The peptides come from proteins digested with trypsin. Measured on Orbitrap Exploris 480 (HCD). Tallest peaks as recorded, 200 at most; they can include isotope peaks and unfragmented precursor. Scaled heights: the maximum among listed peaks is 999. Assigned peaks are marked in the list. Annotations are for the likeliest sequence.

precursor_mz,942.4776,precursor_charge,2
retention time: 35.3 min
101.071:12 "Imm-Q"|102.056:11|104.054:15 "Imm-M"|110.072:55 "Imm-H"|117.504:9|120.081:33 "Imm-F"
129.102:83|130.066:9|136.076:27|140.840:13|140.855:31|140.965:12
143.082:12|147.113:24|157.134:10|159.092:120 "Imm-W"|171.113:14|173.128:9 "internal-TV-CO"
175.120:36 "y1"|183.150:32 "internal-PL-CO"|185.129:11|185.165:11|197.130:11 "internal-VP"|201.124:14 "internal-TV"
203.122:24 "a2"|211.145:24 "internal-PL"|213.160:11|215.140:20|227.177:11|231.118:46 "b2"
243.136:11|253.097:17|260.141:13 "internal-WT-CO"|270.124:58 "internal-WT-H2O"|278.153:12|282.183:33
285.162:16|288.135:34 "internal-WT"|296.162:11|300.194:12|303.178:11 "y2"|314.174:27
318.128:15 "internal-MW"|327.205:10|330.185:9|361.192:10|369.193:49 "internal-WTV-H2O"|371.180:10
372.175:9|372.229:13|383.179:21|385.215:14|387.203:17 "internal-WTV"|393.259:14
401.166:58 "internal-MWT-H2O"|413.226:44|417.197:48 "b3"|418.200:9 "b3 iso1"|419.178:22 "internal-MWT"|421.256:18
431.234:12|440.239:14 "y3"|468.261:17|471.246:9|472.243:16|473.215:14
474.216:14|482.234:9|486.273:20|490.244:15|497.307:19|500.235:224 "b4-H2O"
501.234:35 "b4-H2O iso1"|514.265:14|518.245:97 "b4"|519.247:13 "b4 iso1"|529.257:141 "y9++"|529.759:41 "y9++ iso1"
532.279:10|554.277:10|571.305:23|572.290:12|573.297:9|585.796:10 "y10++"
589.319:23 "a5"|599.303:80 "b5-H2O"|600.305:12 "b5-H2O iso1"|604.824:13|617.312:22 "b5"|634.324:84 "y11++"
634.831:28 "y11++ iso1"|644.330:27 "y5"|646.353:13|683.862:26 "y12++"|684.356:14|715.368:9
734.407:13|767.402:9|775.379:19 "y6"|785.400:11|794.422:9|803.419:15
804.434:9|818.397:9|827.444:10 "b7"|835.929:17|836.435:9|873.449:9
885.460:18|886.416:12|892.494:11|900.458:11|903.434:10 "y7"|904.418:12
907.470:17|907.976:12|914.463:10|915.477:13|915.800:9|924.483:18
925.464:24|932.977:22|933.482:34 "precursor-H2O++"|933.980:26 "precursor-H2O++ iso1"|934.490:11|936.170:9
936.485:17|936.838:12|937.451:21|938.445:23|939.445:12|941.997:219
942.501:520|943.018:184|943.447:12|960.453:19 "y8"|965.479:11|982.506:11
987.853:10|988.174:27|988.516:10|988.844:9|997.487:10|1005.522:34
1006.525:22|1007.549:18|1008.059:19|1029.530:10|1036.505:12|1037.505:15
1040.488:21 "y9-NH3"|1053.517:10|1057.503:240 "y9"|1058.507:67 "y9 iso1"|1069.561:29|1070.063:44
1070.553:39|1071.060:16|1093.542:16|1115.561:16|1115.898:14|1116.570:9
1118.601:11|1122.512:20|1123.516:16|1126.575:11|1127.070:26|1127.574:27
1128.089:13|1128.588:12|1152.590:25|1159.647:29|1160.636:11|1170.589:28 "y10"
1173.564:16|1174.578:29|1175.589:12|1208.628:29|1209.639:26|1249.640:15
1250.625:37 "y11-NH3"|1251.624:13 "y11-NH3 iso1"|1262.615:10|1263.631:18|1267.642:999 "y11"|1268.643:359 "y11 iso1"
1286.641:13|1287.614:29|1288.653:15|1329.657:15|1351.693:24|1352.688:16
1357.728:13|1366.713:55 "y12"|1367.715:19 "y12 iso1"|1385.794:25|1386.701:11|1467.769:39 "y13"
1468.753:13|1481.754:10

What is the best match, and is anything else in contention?
VMWTVPLPGQMGFHQR
Conf.: 99%

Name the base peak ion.
That's y11 at m/z 1267.642, in other words the last 11 residues (PLPGQMGFHQR), charge 1+.

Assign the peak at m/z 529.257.
The identity of the m/z 529.257 peak is y9++: the last 9 residues (PGQMGFHQR), charge 2+.

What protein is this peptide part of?
Large ribosomal subunit protein uL3 (rpl3, Q6LX10, Methanococcus maripaludis), residues 242 to 257.